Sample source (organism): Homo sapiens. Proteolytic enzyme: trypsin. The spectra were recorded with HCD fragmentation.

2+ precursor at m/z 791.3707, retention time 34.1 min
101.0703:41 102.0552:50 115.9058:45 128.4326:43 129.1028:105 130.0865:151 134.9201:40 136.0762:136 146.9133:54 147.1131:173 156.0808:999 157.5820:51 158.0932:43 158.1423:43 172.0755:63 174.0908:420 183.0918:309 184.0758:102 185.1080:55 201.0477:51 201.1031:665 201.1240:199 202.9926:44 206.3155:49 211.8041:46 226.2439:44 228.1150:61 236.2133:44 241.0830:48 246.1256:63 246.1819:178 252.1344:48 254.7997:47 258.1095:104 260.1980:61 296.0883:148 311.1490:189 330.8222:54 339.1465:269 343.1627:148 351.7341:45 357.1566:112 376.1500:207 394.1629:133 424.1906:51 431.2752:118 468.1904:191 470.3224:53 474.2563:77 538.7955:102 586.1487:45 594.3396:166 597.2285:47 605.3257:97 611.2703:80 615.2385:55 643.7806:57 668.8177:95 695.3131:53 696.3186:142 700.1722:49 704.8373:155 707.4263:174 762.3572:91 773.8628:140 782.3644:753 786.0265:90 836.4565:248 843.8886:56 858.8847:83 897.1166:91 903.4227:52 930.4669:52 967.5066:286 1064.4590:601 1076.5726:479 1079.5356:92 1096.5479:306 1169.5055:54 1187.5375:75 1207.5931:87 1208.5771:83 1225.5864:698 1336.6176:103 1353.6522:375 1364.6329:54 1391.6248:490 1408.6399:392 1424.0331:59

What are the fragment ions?
147.1131 (y1 +K) | 431.2752 (y3 +RQ) | 594.3396 (y4 +Y) | 707.4263 (y5 +L) | 836.4565 (y6 +E) | 967.5066 (y7 +M) | 1096.5479 (y8 +E) | 1225.5864 (y9 +E) | 1353.6522 (y10 +Q) | 357.1566 (b2 +[Acetyl]-WQ) | 615.2385 (b4 +EE) | 129.1028 (y1-H2O) | 130.0865 (y1-NH3) | 1079.5356 (y8-NH3) | 1207.5931 (y9-H2O) | 1208.5771 (y9-NH3) | 1336.6176 (y10-NH3) | 668.8177 (y10-NH3++) | 339.1465 (b2-H2O) | 468.1904 (b3-H2O) | 597.2285 (b4-H2O) | 201.1031 (a1) | 782.3644 (precursor-H2O++) | 101.0703 (imm. Q) | 102.0552 (imm. E) | 136.0762 (imm. Y)

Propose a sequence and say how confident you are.
[Acetyl]-WQEEMELYRQK, very high

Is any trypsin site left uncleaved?
1, on the C-terminal side of R9.

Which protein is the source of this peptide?
Apolipoprotein A-I (APOA1, P02647), residues 132 to 142.

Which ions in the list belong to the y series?
y1, y3, y4, y5, y6, y7, y8, y9 and y10.